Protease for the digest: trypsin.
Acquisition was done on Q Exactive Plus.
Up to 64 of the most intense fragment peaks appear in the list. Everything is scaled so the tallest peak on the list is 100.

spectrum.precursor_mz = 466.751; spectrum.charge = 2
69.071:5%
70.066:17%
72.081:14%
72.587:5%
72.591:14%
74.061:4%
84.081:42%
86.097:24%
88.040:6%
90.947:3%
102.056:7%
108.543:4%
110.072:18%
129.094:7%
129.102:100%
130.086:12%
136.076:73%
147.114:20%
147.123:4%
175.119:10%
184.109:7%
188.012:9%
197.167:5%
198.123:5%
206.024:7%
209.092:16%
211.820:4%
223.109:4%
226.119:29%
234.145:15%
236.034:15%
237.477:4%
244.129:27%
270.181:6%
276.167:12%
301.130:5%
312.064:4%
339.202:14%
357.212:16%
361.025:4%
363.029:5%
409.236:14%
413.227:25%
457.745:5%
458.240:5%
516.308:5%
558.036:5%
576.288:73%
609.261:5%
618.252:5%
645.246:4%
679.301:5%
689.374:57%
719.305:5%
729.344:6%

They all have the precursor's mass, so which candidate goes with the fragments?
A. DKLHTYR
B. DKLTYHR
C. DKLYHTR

The peptide is DKLYHTR (C). The b and y ion matches total 6 for A, 6 for B and 8 for C.

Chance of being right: 99%
Interpreted peaks: y1 175.119, y2 276.167, y3 413.227, y4 576.288, y5 689.374, y6²⁺ 409.236, b2 244.129, b3 357.212, b2-H2O 226.119, b3-H2O 339.202, a1 88.040, precursor-H2O²⁺ 457.745, precursor-NH3²⁺ 458.240, int. YH 301.130, T immonium 74.061, K-NH3 immonium 84.081, L/I immonium 86.097, H immonium 110.072, Y immonium 136.076